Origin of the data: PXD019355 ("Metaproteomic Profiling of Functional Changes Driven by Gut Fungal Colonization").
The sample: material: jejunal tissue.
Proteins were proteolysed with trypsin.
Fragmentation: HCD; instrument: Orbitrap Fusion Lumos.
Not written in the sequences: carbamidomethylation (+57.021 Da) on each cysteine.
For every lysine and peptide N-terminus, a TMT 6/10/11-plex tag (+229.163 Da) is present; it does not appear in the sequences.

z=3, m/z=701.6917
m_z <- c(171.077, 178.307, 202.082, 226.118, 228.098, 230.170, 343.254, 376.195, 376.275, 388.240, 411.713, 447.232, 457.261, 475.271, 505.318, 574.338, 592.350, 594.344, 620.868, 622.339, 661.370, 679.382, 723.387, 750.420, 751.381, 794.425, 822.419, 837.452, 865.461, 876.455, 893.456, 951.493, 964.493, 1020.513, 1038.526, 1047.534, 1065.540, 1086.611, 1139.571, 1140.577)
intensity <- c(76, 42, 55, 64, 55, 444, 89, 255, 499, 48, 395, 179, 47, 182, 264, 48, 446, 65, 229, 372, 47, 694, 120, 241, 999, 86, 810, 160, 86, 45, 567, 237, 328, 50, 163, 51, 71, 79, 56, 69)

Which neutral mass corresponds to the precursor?
2102.053 Da, i.e. (m/z − 1.00728) × 3.

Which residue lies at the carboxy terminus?
The residue is lysine (K).

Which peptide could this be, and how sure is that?
* GTSFEAAATSGGSASSEK | 99%

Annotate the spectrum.
b5+ = 751.381, b6+ = 822.419, y4+ = 679.382, b7+ = 893.456, y1+ = 376.275, y3+ = 592.350, intact tag = 230.170, b4+ = 622.339, b8+ = 964.493, y2+ = 505.318, y5+ = 750.420, y8+ = 951.493, b3+ = 475.271, y9+ = 1038.526, y6+ = 837.452, a5+ = 723.387, a6+ = 794.425, a7+ = 865.461, b9+ = 1065.540, y10+ M+1 = 1140.577, a4+ = 594.344, y10+ = 1139.571, int SGG = 202.082, b9-H2O+ = 1047.534, y9-H2O+ = 1020.513, y3-H2O+ = 574.338, b2+ = 388.240, y4-H2O+ = 661.370, b3-H2O+ = 457.261, y7-H2O+ = 876.455

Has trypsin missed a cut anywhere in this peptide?
The peptide contains none.

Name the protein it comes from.
Electron transfer flavoprotein subunit alpha, mitochondrial (Etfa, Q99LC5), residues 170 to 187.

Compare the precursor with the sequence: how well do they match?
The theoretical m/z is 701.6917, which gives an error of 0.0 ppm.